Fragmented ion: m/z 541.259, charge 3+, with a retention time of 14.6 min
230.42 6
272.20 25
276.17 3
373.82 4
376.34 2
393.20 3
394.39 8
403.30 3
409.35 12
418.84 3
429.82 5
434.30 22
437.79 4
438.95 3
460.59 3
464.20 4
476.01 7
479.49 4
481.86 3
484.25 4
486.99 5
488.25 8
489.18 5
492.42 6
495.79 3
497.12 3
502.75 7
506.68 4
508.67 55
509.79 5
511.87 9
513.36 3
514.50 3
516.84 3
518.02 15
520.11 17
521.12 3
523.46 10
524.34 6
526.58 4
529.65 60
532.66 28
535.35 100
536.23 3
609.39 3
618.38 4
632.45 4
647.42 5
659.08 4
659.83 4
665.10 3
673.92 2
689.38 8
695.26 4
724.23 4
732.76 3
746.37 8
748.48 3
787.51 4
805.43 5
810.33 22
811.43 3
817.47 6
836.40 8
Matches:
#1 (tmt)-GESENAGTNQETR | very strong, 98%
Formula: C60[13C]4H105N20[15N]O28
Monoisotopic mass: 1620.7542 Da
Share of listed intensity explained: 26%
Cleavages seen: 6 of 12
Marked peaks:
230.42 6 unassigned
272.20 25 unassigned
276.17 3 y2
373.82 4 unassigned
376.34 2 unassigned
393.20 3 unassigned
394.39 8 unassigned
403.30 3 unassigned
409.35 12 b6 2+
418.84 3 unassigned
429.82 5 unassigned
434.30 22 unassigned
437.79 4 unassigned
438.95 3 unassigned
460.59 3 unassigned
464.20 4 unassigned
476.01 7 unassigned
479.49 4 unassigned
481.86 3 unassigned
484.25 4 unassigned
486.99 5 unassigned
488.25 8 b8 2+
489.18 5 unassigned
492.42 6 unassigned
495.79 3 unassigned
497.12 3 unassigned
502.75 7 unassigned
506.68 4 unassigned
508.67 55 unassigned
509.79 5 unassigned
511.87 9 unassigned
513.36 3 unassigned
514.50 3 unassigned
516.84 3 unassigned
518.02 15 unassigned
520.11 17 unassigned
521.12 3 unassigned
523.46 10 unassigned
524.34 6 unassigned
526.58 4 unassigned
529.65 60 unassigned
532.66 28 unassigned
535.35 100 precursor-H2O 3+
536.23 3 unassigned
609.39 3 unassigned
618.38 4 unassigned
632.45 4 b4
647.42 5 y5
659.08 4 unassigned
659.83 4 unassigned
665.10 3 unassigned
673.92 2 unassigned
689.38 8 unassigned
695.26 4 unassigned
724.23 4 unassigned
732.76 3 unassigned
746.37 8 b5
748.48 3 y6
787.51 4 unassigned
805.43 5 y7
810.33 22 unassigned
811.43 3 unassigned
817.47 6 b6
836.40 8 unassigned

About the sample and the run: Sample source (organism): Homo sapiens. enzyme=trypsin. Acquisition details: instrument Orbitrap Fusion Lumos, fragmentation CID. Expect fragment mass errors of up to 0.5 m/z.